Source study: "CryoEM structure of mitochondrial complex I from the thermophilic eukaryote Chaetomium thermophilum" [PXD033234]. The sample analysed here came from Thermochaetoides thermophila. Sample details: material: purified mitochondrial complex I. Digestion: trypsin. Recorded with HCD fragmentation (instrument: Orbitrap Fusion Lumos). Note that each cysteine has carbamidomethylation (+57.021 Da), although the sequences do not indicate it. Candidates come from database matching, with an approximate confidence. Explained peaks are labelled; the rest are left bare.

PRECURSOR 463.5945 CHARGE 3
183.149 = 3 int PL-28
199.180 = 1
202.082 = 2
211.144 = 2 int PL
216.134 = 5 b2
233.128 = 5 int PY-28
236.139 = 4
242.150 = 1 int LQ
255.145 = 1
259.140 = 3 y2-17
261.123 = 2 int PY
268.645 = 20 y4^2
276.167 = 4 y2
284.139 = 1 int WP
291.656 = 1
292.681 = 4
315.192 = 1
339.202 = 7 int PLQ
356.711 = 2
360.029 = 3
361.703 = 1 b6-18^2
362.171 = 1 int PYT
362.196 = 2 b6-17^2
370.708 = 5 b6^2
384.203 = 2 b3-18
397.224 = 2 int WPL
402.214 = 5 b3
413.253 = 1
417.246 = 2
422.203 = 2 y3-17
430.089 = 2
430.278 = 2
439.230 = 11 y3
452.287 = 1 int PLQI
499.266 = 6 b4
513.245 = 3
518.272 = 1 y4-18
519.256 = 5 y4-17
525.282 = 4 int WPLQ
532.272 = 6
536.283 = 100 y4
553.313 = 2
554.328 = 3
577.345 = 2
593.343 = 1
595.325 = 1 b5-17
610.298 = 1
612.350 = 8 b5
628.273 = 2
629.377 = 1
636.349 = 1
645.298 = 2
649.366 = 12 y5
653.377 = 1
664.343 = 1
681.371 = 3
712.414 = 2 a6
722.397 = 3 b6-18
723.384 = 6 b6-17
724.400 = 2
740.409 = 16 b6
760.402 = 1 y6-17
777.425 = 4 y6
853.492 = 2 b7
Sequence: SKWPLQIPYTR
Assignment confidence: 0.99
Modifications: none
Chemical formula: C66H101N17O16
Theoretical neutral mass: 1387.7612 Da
Precursor mass error: +0.3 ppm
Share of listed intensity explained: 82%
Backbone bonds with an ion: 8 of 10
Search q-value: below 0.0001
From protein: Mmc1 C-terminal domain-containing protein (CTHT_0065250, G0SG69)
Neutral mass: 1387.762 Da